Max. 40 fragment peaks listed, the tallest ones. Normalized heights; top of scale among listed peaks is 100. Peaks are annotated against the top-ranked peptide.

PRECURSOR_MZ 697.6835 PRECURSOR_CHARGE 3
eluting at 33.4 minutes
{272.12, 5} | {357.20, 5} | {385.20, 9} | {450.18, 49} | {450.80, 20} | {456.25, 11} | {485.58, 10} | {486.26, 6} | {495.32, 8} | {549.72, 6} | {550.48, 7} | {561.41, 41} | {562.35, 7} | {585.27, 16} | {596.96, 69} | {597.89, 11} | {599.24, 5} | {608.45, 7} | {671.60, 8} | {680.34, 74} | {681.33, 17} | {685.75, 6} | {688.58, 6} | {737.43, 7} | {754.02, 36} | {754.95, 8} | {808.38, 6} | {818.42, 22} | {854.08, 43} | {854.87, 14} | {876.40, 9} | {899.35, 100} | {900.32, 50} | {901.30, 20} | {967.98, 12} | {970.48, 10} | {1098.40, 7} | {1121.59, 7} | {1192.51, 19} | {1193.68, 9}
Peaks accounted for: {"y7": 899.35, "y7(2+)": 450.18, "y8": 970.48, "y8(2+)": 485.58, "y10": 1098.40, "y10(2+)": 549.72, "y11(2+)": 599.24, "y14(2+)": 754.02, "y15(2+)": 818.42, "y16(2+)": 854.08, "y18(2+)": 967.98, "b3": 272.12, "b4": 385.20, "b5": 456.25, "b6": 585.27, "b12": 1121.59, "b12(2+)": 561.41, "b13": 1192.51, "b13(2+)": 596.96, "b7-H2O": 680.34, "b9-H2O": 876.40, "a4": 357.20, "b7-H2O isotope": 681.33, "y7 isotope": 900.32, "b13 isotope": 1193.68}
Top hit: GVDIAELPVVGAAPEYM(ox)SEK (prob. 0.90)
PTMs: oxidation on M17
Molecular formula: C92H147N21O32S
Precursor error: +2.1 ppm
Bonds covered: 9 of 19
Measured neutral mass: 2090.029 Da
Order taken from the database: G1-V2, L7-V9, G11-A12, P14-K20

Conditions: Species of origin: Eubacterium limosum. Recorded for this sample: strain: ATCC 8486; genome: CP019962.1; material: cells; treatment: gamma-butyrobetaine as growth substrate; dose: 50 mM; medium: defined anaerobic low salt medium. The digestion used trypsin. Analysis was carried out on Orbitrap Fusion. Fragment masses are of low resolution, good to about 0.5 m/z.